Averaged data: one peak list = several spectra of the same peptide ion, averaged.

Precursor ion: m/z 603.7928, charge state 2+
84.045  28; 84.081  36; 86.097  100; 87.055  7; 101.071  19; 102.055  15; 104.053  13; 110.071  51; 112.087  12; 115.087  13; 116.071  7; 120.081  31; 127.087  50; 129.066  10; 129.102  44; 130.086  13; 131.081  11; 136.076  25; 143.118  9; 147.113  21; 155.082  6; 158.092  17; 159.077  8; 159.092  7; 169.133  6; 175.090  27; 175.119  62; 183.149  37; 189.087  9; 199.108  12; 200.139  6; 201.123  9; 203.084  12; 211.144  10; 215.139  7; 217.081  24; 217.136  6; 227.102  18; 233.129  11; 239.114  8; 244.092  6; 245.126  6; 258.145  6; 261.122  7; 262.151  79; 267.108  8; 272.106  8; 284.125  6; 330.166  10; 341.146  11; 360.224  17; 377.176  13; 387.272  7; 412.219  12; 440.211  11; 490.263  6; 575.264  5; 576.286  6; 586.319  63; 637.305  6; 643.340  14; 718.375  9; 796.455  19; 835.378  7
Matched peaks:
175.119,y1
262.151,y2
377.176,y3
490.263,y4
718.375,y6
203.084,b2
158.092,y1-NH3
245.126,y2-NH3
586.319,y5-NH3
272.106,b3-H2O
175.090,a2
84.045,imm(Q-NH3)
86.097,imm(L/I)
101.071,imm(Q)
104.053,imm(M)
112.087,imm(R-NH3)
Possible peptides:
1. AMSAQDLLN(+0.98)SR 99%
Modifications: deamidation on N9
Molecular formula: C48H83N15O19S
Calculated monoisotopic mass: 1205.5710 Da
Cleavages seen: 6 of 10

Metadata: The sample comes from Escherichia coli. The spectra were recorded with HCD fragmentation.